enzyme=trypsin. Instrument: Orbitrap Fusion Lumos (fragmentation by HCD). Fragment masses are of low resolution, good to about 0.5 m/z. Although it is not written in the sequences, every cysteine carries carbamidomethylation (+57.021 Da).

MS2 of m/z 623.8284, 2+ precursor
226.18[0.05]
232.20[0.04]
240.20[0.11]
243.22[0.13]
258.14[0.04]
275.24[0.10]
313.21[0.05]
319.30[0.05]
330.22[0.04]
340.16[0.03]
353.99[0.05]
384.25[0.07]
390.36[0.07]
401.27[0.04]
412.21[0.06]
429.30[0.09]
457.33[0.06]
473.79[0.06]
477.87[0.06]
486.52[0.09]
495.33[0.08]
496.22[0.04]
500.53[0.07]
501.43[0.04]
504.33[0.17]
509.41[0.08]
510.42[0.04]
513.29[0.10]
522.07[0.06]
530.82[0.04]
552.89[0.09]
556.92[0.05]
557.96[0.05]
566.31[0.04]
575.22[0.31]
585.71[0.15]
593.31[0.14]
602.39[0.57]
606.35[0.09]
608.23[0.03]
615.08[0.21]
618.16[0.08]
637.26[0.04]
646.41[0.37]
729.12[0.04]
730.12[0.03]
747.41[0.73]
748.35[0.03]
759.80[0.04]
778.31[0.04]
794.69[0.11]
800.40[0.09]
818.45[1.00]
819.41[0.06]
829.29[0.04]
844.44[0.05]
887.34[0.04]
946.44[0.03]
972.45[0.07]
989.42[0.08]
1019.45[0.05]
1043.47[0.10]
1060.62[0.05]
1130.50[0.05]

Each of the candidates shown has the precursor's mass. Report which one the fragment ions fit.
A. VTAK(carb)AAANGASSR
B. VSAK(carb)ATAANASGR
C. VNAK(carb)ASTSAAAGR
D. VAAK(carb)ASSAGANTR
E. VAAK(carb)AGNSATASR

Option B, VSAK(carb)ATAANASGR.

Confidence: highly likely, 90%
Explained peaks: y2 (232.20), y3 (319.30), y4 (390.36), y5 (504.33), y6 (575.22), y7 (646.41), y8 (747.41), y9 (818.45), y10 (989.42), y10^2 (495.33), y11 (1060.62), y11^2 (530.82), b3 (258.14), b4 (429.30), y9-H2O (800.40), y10-NH3 (972.45), y10-H2O^2 (486.52), y11-NH3 (1043.47), y12-NH3 (1130.50), b3-H2O (240.20), b4-NH3 (412.21), a4 (401.27), parent-H2O^2 (615.08), y8 isotope (748.35), y9 isotope (819.41)